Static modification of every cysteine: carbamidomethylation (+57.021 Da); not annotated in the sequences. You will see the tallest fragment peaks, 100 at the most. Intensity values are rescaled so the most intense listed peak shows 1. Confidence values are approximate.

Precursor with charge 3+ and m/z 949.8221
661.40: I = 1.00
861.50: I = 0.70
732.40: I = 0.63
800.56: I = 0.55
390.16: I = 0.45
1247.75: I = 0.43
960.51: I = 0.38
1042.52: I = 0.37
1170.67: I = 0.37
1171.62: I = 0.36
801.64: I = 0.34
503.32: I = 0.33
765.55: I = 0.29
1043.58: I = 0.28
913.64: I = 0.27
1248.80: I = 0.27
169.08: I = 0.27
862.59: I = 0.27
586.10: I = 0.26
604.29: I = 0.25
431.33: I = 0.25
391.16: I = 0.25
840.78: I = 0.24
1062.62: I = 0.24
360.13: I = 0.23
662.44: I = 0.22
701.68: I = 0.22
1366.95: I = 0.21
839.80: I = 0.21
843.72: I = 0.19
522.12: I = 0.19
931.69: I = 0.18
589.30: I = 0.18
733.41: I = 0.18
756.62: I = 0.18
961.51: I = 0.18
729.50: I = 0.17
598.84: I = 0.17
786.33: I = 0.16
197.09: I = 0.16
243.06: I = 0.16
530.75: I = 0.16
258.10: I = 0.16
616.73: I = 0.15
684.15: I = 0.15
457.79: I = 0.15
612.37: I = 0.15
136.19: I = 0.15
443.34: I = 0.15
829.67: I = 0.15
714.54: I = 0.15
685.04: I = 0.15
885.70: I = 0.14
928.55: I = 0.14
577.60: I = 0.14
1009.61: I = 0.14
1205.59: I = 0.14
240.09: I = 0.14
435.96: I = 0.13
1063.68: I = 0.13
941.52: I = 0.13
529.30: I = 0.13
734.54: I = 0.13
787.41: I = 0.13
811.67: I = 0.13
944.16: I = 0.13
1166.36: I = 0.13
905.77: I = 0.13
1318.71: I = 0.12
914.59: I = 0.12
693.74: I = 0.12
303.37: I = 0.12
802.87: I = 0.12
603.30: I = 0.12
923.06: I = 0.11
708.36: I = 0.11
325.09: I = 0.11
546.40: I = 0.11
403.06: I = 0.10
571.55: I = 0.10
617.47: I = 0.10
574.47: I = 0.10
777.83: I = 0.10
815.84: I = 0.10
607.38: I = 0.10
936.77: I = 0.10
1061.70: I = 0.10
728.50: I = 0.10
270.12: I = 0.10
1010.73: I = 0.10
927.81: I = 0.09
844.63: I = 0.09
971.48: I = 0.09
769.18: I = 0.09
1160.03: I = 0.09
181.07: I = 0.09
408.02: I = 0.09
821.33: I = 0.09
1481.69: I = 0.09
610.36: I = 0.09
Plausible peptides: {"VTRGDSLALEQPVYAGETVEAGTLSQR": 0.99}
Calculated monoisotopic mass: 2846.4410 Da
Precursor mass error: +1.2 ppm
Backbone bonds with an ion: 18 of 26
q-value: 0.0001
Residues whose order the peaks leave open: V1-D5, S6-L7, P12-V13, S25-R27
Labelled peaks: 390.16 is y_3 | 503.32 is y_4 | 604.29 is y_5 | 661.40 is y_6 | 732.40 is y_7 | 861.50 is y_8 | 960.51 is y_9 | 1061.70 is y_10 | 1247.75 is y_12 | 1318.71 is y_13 | 1481.69 is y_14 | 839.80 is y_16²⁺ | 1160.03 is y_22²⁺ | 529.30 is b_5 | 729.50 is b_7 | 800.56 is b_8 | 913.64 is b_9 | 1042.52 is b_10 | 1170.67 is b_11 | 586.10 is b_11²⁺ | 684.15 is b_13²⁺ | 765.55 is b_14²⁺ | 829.67 is b_16²⁺ | 136.19 is imm(Y) | 662.44 is y_6 isotope | 733.41 is y_7 isotope | 801.64 is b_8 isotope | 862.59 is y_8 isotope | 914.59 is b_9 isotope | 961.51 is y_9 isotope | 1043.58 is b_10 isotope | 1248.80 is y_12 isotope

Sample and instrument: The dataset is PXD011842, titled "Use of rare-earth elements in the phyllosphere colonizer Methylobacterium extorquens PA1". The sample derives from Methylorubrum extorquens PA1. Sample details: strain: PA1; material: bacterial cells; setting: in planta (Arabidopsis thaliana phyllosphere). Digestion of the proteins employed trypsin. The instrument was Orbitrap Fusion, and the fragmentation method was HCD. Low-resolution MS/MS; allow 0.5 m/z on fragment masses.